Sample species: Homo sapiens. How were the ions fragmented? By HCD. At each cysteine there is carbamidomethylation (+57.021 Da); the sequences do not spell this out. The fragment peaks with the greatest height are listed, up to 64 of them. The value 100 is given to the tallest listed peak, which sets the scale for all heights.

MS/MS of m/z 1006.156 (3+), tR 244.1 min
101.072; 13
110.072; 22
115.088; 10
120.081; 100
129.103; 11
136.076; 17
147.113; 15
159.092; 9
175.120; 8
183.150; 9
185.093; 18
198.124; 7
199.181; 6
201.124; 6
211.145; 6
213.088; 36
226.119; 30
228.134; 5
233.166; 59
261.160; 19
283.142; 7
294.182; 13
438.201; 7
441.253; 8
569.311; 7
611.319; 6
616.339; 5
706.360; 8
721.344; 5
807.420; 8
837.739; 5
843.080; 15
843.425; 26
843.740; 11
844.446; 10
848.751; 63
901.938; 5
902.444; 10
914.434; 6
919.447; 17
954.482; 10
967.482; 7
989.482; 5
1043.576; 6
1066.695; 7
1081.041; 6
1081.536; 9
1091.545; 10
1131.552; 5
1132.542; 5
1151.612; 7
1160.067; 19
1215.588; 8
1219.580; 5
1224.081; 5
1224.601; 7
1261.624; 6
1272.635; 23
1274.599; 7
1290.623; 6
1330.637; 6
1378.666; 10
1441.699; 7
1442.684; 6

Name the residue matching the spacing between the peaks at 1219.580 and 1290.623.
For a gap of 71.043, the match is alanine (A), with residue mass 71.037.

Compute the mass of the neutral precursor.
That works out to 3015.446 Da: (m/z − 1.00728) × 3.

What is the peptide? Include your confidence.
FIPDPQGTNLMFAFFAQHFTHQFFK
Confidence: 99%

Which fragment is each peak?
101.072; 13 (immonium Q)
110.072; 22 (immonium H)
115.088; 10 (unknown)
120.081; 100 (immonium F)
129.103; 11 (y1-H2O)
136.076; 17 (unknown)
147.113; 15 (y1)
159.092; 9 (unknown)
175.120; 8 (unknown)
183.150; 9 (internal-IP-CO)
185.093; 18 (internal-PD-CO)
198.124; 7 (internal-PQ-CO)
199.181; 6 (unknown)
201.124; 6 (unknown)
211.145; 6 (internal-IP)
213.088; 36 (internal-PD)
226.119; 30 (internal-PQ)
228.134; 5 (internal-NL)
233.166; 59 (a2)
261.160; 19 (b2)
283.142; 7 (internal-PQG)
294.182; 13 (y2)
438.201; 7 (internal-PDPQ)
441.253; 8 (y3)
569.311; 7 (y4)
611.319; 6 (internal-PQGTNL)
616.339; 5 (unknown)
706.360; 8 (y5)
721.344; 5 (unknown)
807.420; 8 (y6)
837.739; 5 (unknown)
843.080; 15 (unknown)
843.425; 26 (unknown)
843.740; 11 (unknown)
844.446; 10 (unknown)
848.751; 63 (unknown)
901.938; 5 (y14++)
902.444; 10 (y14++ iso1)
914.434; 6 (unknown)
919.447; 17 (y23+++)
954.482; 10 (y7)
967.482; 7 (y15++)
989.482; 5 (unknown)
1043.576; 6 (unknown)
1066.695; 7 (unknown)
1081.041; 6 (y17++)
1081.536; 9 (y17++ iso1)
1091.545; 10 (y8)
1131.552; 5 (y18++)
1132.542; 5 (unknown)
1151.612; 7 (unknown)
1160.067; 19 (y19++)
1215.588; 8 (b21-H2O++)
1219.580; 5 (y9)
1224.081; 5 (y20++)
1224.601; 7 (b21++)
1261.624; 6 (unknown)
1272.635; 23 (y21++)
1274.599; 7 (unknown)
1290.623; 6 (y10)
1330.637; 6 (unknown)
1378.666; 10 (y23++)
1441.699; 7 (unknown)
1442.684; 6 (unknown)